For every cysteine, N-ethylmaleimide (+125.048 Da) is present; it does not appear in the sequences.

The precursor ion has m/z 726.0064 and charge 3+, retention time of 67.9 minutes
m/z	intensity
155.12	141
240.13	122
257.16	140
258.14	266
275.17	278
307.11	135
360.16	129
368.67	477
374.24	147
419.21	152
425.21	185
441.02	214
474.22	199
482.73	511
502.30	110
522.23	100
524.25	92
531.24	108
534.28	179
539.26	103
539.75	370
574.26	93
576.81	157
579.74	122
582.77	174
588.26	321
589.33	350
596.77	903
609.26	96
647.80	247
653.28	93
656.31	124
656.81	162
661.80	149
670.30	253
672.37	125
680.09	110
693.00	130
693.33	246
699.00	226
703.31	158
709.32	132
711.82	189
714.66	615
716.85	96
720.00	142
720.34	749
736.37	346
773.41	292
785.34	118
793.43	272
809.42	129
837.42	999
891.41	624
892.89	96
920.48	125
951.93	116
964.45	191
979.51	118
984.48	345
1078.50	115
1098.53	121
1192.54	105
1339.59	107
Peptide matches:
#1 [Delta:H(2)C(2)]-KGGAGHSDLDNNFTM[Oxidation]SQVQK | highly likely, 90%
Modified residues: an acetaldehyde adduct on the N-terminus and oxidation on M15; Precursor error: -1.9 ppm; Backbone bonds with an ion: 13 of 19; Taxon: Drosophila melanogaster; Observed mass: 2174.997 Da; Order not fixed by the main ion series: G2-H6, S7-D8, Q19-K20
Annotated peaks:
mz,ion
155.12,b1
257.16,y2-H2O
258.14,y2-NH3
275.17,y2
360.16,b8-NH3++
368.67,b8++
374.24,y3
419.21,y7++
425.21,b9++
474.22,b10-NH3++
482.73,b10++
502.30,y4
531.24,b11-NH3++
534.28,b6
539.75,b11++
588.26,b12-NH3++
589.33,y5
596.77,b12++
670.30,b13++
672.37,y6-CH4SO
711.82,b14-H2O++
720.00,prec-H2O+++
720.34,prec-NH3+++
736.37,y6
773.41,y7-CH4SO
785.34,b15-H2O++
837.42,y7
892.89,b17-H2O++
920.48,y8-CH4SO
964.45,b10
984.48,y8
1078.50,b11
1098.53,y9
1192.54,b12
1339.59,b13

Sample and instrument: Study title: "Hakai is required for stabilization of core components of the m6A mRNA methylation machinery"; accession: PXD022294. Sample species: Drosophila melanogaster. Experimental condition: strain: S2R+; material: cells; genotype: control knockdown (lacZ dsRNA). Cleaved with trypsin. Tandem mass spectra were obtained on Q Exactive Plus by means of HCD fragmentation.